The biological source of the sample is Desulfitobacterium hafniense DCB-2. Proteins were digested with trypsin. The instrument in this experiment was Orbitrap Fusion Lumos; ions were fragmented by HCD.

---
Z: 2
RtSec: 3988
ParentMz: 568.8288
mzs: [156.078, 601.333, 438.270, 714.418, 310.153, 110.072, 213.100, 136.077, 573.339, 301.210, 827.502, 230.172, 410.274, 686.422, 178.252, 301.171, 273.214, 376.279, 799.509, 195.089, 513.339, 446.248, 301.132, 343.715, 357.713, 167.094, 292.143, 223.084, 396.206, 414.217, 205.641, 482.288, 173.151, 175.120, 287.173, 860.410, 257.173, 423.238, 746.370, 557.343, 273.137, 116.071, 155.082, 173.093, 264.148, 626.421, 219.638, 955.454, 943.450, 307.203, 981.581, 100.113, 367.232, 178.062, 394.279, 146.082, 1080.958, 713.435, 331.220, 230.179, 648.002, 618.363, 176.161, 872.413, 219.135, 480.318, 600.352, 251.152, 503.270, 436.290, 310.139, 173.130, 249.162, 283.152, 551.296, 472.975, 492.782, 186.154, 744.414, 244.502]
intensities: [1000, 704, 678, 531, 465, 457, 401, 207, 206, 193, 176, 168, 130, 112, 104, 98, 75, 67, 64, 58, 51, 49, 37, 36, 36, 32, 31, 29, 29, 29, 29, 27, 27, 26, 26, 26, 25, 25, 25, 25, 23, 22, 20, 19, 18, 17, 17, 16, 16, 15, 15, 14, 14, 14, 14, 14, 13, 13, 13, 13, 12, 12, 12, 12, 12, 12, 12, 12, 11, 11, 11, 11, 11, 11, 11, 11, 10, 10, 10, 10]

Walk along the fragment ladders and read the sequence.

The neutral mass is 1135.643 Da for the 2+ precursor at m/z 568.8288.

y series (read from the C-terminus; start 19.018, water plus a proton):
y1 156.078: +137.060 = H
y2 213.100: +57.022 = G
y3 310.153: +97.053 = P
y4 423.238: +113.085 = L/I
Difference between MH+ and the last y ion: 713.41 = unidentified residues

The b series goes from the N-terminus, and its starting value is a proton (1.007):
b1 301.210: +300.203 = A with the terminal +229.16
b2 438.270: +137.060 = H
b3 601.333: +163.063 = Y
b4 714.418: +113.085 = L/I
b5 827.502: +113.084 = L/I
b7 981.581: +154.079 = possibly G + P (order not shown)
Remainder from the last b ion to MH+ minus water: 137.06 = H

Match = (tmt)-AHYLLPGH, mass (calc.) = 1135.634 Da. The mass differences alone cannot distinguish L from I.

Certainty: almost certain, 99%
Annotated peaks:
Imm-H	110.07
Imm-Y	136.08
internal-PG	155.08
y1+	156.08
y2-H2O+	195.09
y2+	213.10
cleaved tag	230.17
internal-HY-CO	273.14
a1+	273.21
y3-H2O+	292.14
internal-HY	301.13
b1+	301.21
y3+	310.15
b4++	357.71
a2+	410.27
internal-HYL	414.22
y4+	423.24
b2+	438.27
b7-H2O++	482.29
a3+	573.34
b3+	601.33
a4+	686.42
b4+	714.42
a5+	799.51
b5+	827.50
b7+	981.58